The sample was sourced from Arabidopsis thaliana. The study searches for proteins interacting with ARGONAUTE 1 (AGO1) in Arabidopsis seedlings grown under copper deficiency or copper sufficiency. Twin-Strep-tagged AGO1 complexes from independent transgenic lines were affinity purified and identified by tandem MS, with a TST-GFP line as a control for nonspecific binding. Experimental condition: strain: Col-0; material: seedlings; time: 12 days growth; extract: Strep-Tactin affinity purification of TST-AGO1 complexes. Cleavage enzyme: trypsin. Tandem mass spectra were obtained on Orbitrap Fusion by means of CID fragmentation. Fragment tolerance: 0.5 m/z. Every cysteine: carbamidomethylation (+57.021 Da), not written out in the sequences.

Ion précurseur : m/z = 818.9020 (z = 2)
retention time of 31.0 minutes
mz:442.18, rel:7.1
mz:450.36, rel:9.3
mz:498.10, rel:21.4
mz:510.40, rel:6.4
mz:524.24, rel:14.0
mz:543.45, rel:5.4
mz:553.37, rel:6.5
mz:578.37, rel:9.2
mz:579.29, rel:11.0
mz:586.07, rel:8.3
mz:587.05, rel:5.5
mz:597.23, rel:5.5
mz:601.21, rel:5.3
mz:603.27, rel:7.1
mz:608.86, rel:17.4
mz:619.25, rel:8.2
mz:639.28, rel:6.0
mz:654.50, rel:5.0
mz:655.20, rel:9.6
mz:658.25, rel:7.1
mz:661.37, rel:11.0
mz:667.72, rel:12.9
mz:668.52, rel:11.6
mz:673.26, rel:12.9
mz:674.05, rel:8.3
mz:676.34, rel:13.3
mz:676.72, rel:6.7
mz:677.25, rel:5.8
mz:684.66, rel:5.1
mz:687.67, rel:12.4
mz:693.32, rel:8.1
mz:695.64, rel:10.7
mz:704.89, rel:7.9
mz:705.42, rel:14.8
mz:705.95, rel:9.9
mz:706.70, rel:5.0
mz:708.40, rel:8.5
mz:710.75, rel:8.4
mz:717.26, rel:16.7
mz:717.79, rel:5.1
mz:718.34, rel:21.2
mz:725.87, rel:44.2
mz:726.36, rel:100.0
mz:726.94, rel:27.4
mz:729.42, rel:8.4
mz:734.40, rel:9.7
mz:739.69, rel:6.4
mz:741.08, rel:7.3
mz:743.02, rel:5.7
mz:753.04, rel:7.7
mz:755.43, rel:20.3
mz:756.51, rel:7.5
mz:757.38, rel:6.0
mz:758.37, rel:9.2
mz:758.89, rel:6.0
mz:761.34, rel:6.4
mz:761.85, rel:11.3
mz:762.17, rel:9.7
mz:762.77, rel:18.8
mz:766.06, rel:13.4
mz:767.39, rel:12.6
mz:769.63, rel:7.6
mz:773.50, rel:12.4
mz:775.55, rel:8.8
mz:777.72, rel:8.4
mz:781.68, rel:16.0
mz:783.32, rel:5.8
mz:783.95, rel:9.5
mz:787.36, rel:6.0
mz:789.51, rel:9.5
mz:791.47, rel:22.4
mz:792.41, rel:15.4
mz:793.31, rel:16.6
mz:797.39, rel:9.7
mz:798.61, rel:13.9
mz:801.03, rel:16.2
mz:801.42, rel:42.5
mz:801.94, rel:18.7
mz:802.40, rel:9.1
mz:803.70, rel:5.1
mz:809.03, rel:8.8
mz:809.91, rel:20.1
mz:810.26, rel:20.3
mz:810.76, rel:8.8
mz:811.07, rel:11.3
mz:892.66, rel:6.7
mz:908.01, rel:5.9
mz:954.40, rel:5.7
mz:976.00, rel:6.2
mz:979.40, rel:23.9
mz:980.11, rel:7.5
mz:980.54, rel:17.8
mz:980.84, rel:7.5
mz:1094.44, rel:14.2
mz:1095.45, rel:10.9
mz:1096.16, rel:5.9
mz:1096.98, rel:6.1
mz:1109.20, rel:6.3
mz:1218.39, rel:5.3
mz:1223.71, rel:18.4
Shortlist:
  ADVQEDSTGGVQKFR (very high)
PTMs: none | Calculated mass: 1635.7853 Da | Matched intensity: 22% | Order not shown by the fragments: A1-D2, S7-T8, G10-V11, K13-R15
Assigned peaks:
y3	450.36
y4	578.37
b6	658.25
y12^2	676.34
y13^2	726.36
y6	734.40
y7	791.47
precursor-H2O^2	809.91
y9	979.40
y10	1094.44
y10+i	1095.45
y11	1223.71